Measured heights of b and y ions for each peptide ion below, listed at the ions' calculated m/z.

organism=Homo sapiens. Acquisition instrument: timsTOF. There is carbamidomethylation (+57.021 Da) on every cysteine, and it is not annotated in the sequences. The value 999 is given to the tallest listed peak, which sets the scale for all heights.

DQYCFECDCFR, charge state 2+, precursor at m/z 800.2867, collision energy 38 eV
244.093 | 999 b2; 322.187 | 96 y2; 407.156 | 303 b3; 482.218 | 229 y3; 567.187 | 74 b4; 597.245 | 215 y4; 757.276 | 414 y5; 843.298 | 511 b6; 886.318 | 599 y6; 1033.387 | 333 y7;
1193.417 | 629 y8; 1356.481 | 370 y9

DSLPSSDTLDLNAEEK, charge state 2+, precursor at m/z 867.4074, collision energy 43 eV
405.198 | 500 y3; 500.235 | 409 b5; 590.278 | 988 y5; 703.362 | 477 y6; 818.389 | 693 y7; 931.473 | 500 y8; 1321.612 | 431 y12; 1418.665 | 999 y13

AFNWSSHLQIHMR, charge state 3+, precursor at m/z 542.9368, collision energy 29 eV
306.159 | 200 y2; 333.156 | 321 b3; 443.218 | 514 y3; 467.756 | 492 y7 2+; 511.272 | 428 y8 2+; 536.254 | 435 b9 2+; 554.788 | 678 y9 2+; 556.302 | 578 y4; 647.827 | 414 y10 2+; 684.361 | 828 y5;
704.849 | 649 y11 2+; 778.383 | 250 y12 2+; 797.445 | 999 y6; 934.504 | 592 y7; 1021.536 | 507 y8; 1108.568 | 250 y9

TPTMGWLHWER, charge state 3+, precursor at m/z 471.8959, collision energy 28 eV
314.154 | 515 y4 2+; 463.735 | 489 y6 2+; 490.241 | 611 y3; 492.246 | 423 y7 2+; 557.766 | 489 y8 2+; 608.290 | 659 y9 2+; 627.300 | 999 y4; 740.384 | 188 y5; 926.463 | 201 y6; 983.485 | 240 y7

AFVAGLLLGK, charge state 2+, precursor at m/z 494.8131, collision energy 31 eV
219.113 | 670 b2; 317.218 | 470 y3; 430.302 | 999 y4; 543.386 | 870 y5; 600.408 | 987 y6; 671.445 | 552 y7; 770.513 | 118 y8

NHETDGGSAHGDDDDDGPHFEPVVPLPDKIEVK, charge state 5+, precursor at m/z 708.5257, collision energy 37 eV
435.173 | 62 b9 2+; 482.199 | 489 b4; 488.308 | 131 y4; 519.813 | 393 y9 2+; 597.226 | 503 b5; 616.403 | 248 y5; 711.269 | 448 b7; 731.430 | 365 y6; 762.267 | 538 b15 2+; 798.301 | 510 b8;
819.780 | 386 b16 2+; 828.483 | 999 y7; 848.291 | 62 b17 2+; 869.338 | 482 b9; 941.567 | 344 y8; 965.347 | 420 b19 2+; 1201.463 | 462 b23 2+

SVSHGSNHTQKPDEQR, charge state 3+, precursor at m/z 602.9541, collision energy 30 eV
432.220 | 485 y3; 468.220 | 790 b5; 501.254 | 999 y8 2+; 518.234 | 742 b10 2+; 582.281 | 571 b11 2+; 644.300 | 799 y5; 669.295 | 266 b7; 688.321 | 457 b13 2+; 698.832 | 657 y12 2+; 767.361 | 666 y13 2+;
772.395 | 628 y6; 806.354 | 200 b8; 810.877 | 942 y14 2+; 900.453 | 733 y7

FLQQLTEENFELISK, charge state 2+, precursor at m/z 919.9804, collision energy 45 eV
347.229 | 618 y3; 389.218 | 397 b3; 460.313 | 389 y4; 517.277 | 381 b4; 589.356 | 473 y5; 630.361 | 351 b5; 731.409 | 389 b6; 736.424 | 526 y6; 860.451 | 999 b7; 979.509 | 389 y8;
1108.552 | 191 y9; 1209.600 | 488 y10; 1322.684 | 610 y11; 1450.742 | 366 y12

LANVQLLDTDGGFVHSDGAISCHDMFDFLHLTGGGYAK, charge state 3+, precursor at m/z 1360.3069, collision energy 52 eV
398.240 | 999 b4; 639.382 | 891 b6; 766.409 | 431 y8; 836.395 | 225 y15 2+; 867.493 | 353 b8

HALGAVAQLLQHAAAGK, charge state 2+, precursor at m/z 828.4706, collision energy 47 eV
209.103 | 483 b2; 275.171 | 356 y3; 417.246 | 677 y5; 450.246 | 415 b5; 554.305 | 508 y6; 620.352 | 999 b7; 682.363 | 296 y7; 748.410 | 76 b8; 795.447 | 559 y8; 908.531 | 635 y9;
974.578 | 169 b10; 1036.590 | 76 y10; 1102.637 | 169 b11; 1107.627 | 576 y11; 1310.733 | 440 b13; 1334.754 | 313 y14